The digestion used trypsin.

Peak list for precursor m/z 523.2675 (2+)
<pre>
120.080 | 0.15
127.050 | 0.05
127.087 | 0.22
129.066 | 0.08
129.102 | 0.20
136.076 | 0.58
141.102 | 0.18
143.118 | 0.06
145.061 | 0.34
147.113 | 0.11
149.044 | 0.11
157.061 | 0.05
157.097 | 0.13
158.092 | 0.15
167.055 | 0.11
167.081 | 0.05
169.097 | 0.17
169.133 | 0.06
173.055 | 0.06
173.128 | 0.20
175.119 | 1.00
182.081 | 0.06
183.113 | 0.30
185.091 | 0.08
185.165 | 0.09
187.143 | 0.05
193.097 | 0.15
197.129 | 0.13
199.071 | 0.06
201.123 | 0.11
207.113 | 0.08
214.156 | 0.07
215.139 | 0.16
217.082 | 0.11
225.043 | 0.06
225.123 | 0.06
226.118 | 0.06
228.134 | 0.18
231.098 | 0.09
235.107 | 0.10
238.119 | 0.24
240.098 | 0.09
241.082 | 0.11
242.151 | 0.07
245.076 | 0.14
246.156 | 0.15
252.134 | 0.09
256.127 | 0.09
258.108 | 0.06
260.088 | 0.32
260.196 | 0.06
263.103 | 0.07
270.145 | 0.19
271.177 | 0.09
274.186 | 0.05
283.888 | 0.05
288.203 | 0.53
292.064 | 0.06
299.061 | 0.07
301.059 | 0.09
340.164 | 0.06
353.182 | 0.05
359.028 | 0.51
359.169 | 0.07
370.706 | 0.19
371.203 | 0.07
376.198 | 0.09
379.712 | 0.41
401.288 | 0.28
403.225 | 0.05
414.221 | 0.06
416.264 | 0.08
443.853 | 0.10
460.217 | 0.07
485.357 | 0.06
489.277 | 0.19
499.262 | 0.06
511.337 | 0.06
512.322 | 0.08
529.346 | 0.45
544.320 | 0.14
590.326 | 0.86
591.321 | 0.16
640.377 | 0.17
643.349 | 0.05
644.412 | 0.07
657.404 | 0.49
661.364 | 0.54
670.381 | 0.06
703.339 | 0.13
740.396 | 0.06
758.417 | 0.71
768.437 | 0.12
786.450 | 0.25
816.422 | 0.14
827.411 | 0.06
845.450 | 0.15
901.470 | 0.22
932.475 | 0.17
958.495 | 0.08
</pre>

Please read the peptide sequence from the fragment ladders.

Precursor: m/z 523.2675; charge: 2+; neutral mass: 1044.520 Da.

y ladder from the C-terminus, baseline water + proton = 19.018:
y1 175.119: +156.101 = R
y2 288.203: +113.084 = L/I
y3 401.288: +113.085 = L/I
y4 529.346: +128.058 = Q
y5 657.404: +128.058 = Q
y6 786.450: +129.046 = E
y7 901.470: +115.020 = D
y8 958.495: +57.025 = G
MH+ exceeds the last y ion by 87.03, corresponding to S

b ladder, read from the N-terminal end, beginning with a proton (1.007):
b2 145.061: +144.054 = a mass that would fit G + S
b3 260.088: +115.027 = D

SGDEQQILR matches; calculated mass 1044.520 Da. The mass differences alone cannot distinguish L from I.

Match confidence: almost certain
Matched peaks:
- 175.12: y1
- 288.20: y2
- 401.29: y3
- 529.35: y4
- 657.40: y5
- 786.45: y6
- 901.47: y7
- 958.50: y8
- 145.06: b2
- 260.09: b3
- 158.09: y1-NH3
- 271.18: y2-NH3
- 511.34: y4-H2O
- 512.32: y4-NH3
- 640.38: y5-NH3
- 768.44: y6-H2O
- 127.05: b2-H2O
Probable co-eluting peptide: LSSPATLNSR [z=2] - b2 201.12, y4 489.28, y5 590.33, y6 661.36, b7 670.38, y7 758.42, y8 845.45, y9 932.48